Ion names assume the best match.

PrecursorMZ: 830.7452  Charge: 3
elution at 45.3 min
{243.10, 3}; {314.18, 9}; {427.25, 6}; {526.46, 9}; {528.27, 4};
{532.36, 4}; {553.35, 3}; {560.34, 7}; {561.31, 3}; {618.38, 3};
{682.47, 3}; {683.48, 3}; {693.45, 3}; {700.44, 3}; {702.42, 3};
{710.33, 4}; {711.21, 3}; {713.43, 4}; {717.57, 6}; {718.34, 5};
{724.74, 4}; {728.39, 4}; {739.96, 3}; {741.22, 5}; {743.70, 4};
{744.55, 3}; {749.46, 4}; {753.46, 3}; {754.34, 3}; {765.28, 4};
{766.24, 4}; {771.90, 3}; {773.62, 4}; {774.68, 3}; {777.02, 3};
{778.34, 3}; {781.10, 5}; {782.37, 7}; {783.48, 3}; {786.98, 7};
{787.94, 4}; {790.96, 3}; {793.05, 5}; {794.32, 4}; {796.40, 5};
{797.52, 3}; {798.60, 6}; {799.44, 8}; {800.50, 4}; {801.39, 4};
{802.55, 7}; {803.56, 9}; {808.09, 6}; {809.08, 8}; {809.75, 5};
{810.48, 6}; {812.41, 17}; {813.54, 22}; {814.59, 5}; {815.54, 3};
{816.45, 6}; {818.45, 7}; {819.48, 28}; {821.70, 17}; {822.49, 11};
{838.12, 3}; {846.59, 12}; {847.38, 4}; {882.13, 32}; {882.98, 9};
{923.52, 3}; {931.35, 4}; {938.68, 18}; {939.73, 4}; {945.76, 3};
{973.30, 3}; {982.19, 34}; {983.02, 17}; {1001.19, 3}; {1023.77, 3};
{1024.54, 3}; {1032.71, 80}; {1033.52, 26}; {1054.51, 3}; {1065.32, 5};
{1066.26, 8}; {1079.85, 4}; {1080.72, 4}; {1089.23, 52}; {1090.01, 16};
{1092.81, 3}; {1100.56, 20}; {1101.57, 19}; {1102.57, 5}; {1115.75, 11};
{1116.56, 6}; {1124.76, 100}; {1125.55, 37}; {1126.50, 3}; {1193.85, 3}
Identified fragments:
m/z 532.36: y4
m/z 923.52: y7 +DEM(ox)
m/z 526.46: y8^2 +K
m/z 846.59: y14^2
m/z 882.13: y15^2 +A
m/z 938.68: y16^2 +L
m/z 982.19: y17^2 +S
m/z 1032.71: y18^2 +T
m/z 1089.23: y19^2 +L
m/z 1124.76: y20^2 +A
m/z 243.10: b2 +NQ
m/z 314.18: b3 +A
m/z 427.25: b4 +L
m/z 528.27: b5 +T
m/z 728.39: b7 +SL
m/z 799.44: b8 +A
m/z 1115.75: y20-18^2
m/z 800.50: b8 iso1
Interpretation: NQALTSLAQEAQALKDEM(ox)DELR, 0.99
Mods: oxidation on M18
Chemical formula: C102H172N30O40S
Monoisotopic mass: 2489.2068 Da
Bond coverage: 10 of 21
Neutral mass: 2489.214 Da
Residues the ladder does not order: N1-Q2, Q9-L14, D16-M18, D19-R22

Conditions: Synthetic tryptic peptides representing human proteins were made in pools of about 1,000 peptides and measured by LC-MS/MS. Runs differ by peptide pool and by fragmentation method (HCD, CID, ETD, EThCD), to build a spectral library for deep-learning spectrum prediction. Conditions of this sample: run type: standard; material: synthetic tryptic peptide pool. These are CID spectra acquired on Orbitrap Fusion ETD. Fragment tolerance: 0.5 m/z. Material: synthetic peptides.